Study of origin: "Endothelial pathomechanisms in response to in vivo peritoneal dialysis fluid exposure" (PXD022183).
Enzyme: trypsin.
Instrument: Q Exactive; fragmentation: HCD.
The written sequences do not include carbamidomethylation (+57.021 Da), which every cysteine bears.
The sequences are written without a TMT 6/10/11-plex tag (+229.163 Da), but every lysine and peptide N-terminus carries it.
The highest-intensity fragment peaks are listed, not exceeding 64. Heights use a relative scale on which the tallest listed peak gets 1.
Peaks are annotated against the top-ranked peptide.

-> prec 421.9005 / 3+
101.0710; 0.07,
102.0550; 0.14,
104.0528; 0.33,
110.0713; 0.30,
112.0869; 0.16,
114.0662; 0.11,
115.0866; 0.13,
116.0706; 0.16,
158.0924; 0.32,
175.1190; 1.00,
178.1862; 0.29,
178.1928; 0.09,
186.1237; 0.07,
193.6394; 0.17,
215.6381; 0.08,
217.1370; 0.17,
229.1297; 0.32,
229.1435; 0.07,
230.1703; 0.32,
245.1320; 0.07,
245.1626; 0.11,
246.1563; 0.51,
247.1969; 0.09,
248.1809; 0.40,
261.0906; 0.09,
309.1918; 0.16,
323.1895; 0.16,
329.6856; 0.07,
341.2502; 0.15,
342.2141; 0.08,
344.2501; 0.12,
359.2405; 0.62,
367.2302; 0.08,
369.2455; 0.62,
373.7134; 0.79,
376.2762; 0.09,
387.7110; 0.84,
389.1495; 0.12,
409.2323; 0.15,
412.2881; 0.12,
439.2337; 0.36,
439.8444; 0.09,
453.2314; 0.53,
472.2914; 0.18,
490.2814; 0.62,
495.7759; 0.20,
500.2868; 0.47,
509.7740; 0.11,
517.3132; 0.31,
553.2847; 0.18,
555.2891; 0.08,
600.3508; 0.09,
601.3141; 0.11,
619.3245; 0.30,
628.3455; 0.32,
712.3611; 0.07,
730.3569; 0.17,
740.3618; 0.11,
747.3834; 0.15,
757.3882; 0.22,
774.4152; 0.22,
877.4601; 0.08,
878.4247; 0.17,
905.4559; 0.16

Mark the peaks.
175.1190 y1 +R, 246.1563 y2 +A, 359.2405 y3 +I, 490.2814 y4 +M, 619.3245 y5 +E, 747.3834 y6 +Q, 878.4247 y7 +M, 193.6394 b1++ +R, 517.3132 b2 +M, 323.1895 b3++ +Q, 774.4152 b4 +E, 387.7110 b4++, 905.4559 b5 +M, 453.2314 b5++, 509.7740 b6++ +I, 158.0924 y1-NH3, 229.1297 y2-NH3, 342.2141 y3-NH3, 601.3141 y5-H2O, 730.3569 y6-NH3, 500.2868 b2-NH3, 628.3455 b3-NH3, 757.3882 b4-NH3, 877.4601 a5, 217.1370 int(MI-CO), 245.1320 int(MI), 261.0906 int(EM), 389.1495 int(MQE), 101.0710 immonium Q, 102.0550 immonium E, 104.0528 immonium M, 112.0869 immonium R-NH3, 230.1703 intact tag

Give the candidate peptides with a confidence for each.
RMQEMIAR
Match probability: 0.99

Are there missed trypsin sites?
n = 1; after R1.

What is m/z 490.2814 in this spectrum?
The signal at m/z 490.2814 is annotated y4: the last 4 residues (MIAR), charge 1+.

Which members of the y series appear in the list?
y1, y2, y3, y4, y5, y6 and y7.